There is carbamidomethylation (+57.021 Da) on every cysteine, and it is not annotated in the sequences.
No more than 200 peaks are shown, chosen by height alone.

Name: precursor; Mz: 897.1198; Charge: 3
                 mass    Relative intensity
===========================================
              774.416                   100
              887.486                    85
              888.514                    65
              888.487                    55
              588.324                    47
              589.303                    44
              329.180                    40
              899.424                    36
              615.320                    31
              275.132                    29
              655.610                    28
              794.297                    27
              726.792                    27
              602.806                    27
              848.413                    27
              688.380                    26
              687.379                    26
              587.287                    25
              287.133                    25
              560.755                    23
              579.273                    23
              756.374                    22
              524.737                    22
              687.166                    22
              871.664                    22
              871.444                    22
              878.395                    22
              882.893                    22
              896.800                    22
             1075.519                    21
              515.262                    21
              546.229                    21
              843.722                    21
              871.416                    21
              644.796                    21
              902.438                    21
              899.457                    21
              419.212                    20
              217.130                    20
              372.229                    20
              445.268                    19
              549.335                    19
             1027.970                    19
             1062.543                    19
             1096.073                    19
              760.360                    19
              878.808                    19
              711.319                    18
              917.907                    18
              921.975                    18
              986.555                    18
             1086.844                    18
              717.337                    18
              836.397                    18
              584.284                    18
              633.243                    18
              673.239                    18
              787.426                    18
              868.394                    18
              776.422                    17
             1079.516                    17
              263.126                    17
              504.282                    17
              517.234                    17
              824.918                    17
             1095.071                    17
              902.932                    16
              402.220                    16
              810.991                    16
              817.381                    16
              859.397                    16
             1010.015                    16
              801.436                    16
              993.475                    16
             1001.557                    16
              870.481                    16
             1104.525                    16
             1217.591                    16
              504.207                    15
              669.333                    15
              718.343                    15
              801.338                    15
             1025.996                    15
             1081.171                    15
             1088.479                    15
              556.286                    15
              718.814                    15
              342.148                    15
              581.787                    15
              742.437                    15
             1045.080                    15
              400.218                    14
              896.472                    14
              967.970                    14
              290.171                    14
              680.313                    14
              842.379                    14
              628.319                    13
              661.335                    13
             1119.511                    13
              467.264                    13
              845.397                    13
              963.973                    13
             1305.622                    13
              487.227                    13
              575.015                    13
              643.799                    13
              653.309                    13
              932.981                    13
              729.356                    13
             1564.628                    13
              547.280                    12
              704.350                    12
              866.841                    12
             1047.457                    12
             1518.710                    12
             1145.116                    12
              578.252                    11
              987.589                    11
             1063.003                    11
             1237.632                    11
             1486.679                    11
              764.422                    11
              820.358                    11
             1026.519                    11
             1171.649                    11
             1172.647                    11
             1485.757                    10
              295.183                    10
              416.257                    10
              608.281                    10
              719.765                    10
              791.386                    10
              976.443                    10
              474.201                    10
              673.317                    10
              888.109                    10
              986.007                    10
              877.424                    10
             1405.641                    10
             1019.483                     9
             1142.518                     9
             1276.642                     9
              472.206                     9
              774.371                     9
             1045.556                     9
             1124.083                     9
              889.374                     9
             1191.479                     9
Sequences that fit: {"SQIANFGEEAAVSDVGQVLSVGDGIAR": 0.90}
Formula: C114H185N33O42 | Monoisotopic mass: 2688.3355 Da | Share of listed intensity explained: 18% | From protein: ATP synthase subunit alpha (atpA, B8H5I2) | Position in protein: 14-40 | Protein's organism: Caulobacter vibrioides | Neutral mass: 2688.338 Da | Order not shown by the fragments: S1-Q2, N5-F6, G7-E8, A11-V12, S13-V15, G16-Q17, V21-D23, G24-R27
Annotated peaks: 774.416 y8, 887.486 y9, 888.487 y9 isotope, 329.180 b3, 687.379 y7, 921.975 y19²⁺, 986.555 y10, 870.481 y9-NH3, 1217.591 b12, 400.218 b4, 661.335 b6, 1047.457 b10, 1518.710 b15, 1237.632 y25²⁺, 1171.649 y12, 1172.647 y12 isotope, 416.257 y4, 976.443 b9, 1019.483 a10

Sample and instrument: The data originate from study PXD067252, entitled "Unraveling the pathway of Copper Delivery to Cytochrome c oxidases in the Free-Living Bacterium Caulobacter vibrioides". Organism of origin: Caulobacter vibrioides NA1000. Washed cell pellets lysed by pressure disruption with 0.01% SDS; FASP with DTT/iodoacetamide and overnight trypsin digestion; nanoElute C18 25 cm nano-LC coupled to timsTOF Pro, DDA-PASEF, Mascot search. Experimental condition: strain: NA1000; material: whole cells. The peptides come from proteins digested with trypsin. The instrument in this experiment was timsTOF Pro.